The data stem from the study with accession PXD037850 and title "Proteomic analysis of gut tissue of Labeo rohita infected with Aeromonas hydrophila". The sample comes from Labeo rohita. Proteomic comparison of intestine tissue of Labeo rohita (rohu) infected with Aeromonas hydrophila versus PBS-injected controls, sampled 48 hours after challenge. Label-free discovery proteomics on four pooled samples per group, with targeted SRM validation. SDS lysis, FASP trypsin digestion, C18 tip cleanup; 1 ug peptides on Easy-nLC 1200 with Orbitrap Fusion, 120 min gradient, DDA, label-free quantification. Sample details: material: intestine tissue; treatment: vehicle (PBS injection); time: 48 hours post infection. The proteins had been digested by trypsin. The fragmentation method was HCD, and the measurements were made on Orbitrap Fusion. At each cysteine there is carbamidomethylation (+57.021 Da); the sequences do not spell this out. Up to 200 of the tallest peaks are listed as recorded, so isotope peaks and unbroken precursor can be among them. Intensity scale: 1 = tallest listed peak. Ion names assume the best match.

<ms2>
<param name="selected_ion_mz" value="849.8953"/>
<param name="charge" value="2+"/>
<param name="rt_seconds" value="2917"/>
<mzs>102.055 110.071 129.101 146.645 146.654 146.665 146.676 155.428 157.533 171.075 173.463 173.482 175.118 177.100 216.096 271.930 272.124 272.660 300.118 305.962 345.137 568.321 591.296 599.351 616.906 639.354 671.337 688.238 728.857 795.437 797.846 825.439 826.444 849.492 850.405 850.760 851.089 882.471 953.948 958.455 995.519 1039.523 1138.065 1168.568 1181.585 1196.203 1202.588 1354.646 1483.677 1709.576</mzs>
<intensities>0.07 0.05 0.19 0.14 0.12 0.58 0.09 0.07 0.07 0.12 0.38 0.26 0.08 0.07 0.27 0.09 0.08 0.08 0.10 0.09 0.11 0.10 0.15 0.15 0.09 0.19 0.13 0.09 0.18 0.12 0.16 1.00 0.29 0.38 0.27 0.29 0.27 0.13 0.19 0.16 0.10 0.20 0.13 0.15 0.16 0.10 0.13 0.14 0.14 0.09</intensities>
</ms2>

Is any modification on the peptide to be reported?
None to report.

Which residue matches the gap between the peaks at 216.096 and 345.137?
A difference of 129.041 is observed; it matches glutamate (E), residue mass 129.043.

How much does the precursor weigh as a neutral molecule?
From (m/z − 1.00728) × 2 we get 1697.776 Da.

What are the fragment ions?
175.118 -> y1 +R, 599.351 -> y5, 825.439 -> y7 +PE, 1039.523 -> y9 +DV, 1168.568 -> y10 +E, 1354.646 -> y12 +GE, 1483.677 -> y13 +E, 216.096 -> b2 +SQ, 345.137 -> b3 +E, 102.055 -> imm. E, 826.444 -> y7 M+1

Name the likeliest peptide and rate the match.
* SQEGEEDVPEPVVER, 0.99

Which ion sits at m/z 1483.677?
m/z 1483.677 corresponds to y13, i.e. the last 13 residues (EGEEDVPEPVVER), charge 1+.